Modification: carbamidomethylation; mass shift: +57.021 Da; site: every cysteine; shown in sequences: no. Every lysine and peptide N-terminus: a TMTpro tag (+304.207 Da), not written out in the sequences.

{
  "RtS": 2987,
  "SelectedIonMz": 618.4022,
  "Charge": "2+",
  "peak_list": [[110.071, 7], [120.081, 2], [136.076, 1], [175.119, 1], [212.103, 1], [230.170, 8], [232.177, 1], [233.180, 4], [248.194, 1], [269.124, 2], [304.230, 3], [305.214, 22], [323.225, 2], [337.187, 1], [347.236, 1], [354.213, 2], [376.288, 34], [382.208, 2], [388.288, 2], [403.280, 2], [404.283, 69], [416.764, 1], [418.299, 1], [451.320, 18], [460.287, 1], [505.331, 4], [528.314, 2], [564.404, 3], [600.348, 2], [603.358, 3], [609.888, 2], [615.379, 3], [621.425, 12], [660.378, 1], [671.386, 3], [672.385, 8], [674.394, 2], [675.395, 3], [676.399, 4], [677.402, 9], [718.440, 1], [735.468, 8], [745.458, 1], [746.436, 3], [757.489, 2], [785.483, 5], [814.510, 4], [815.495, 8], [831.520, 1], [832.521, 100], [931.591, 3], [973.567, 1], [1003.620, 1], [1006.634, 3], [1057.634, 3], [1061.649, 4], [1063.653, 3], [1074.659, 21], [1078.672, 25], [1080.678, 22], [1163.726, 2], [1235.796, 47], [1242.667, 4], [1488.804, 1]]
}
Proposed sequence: VPGGGIK
Conf.: very likely, 95%
Chemical formula: C44[13C]14H100N10[15N]4O14
Calculated monoisotopic mass: 1234.7895 Da
Mass error: +0.3 ppm
Matched intensity: 65%
Bond coverage: 5 of 6
Residues whose order the peaks leave open: none
Marked peaks:
PGG internal 212.10
PGGG internal 269.12
tag ion 305.21
a1 376.29
PGGGI internal 382.21
b1 404.28
y6^2 416.76
y1 451.32
y2 564.40
precursor-NH3^2 609.89
b4 615.38
y3 621.43
y5-NH3 718.44
y5 735.47
a6 757.49
b6 785.48
y6-NH3 815.50
y6 832.52
precursor 1235.80

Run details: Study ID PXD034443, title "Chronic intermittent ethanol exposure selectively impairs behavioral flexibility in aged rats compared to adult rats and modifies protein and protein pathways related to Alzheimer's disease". The biological material was derived from Rattus norvegicus. The sample: material: hippocampus; time: young adult (8 weeks old at start); tmt mix: ethanol gavage and water gavage rats; fraction: 13. Enzymatic digestion was performed using trypsin. The experiment used Q Exactive HF as its mass spectrometer.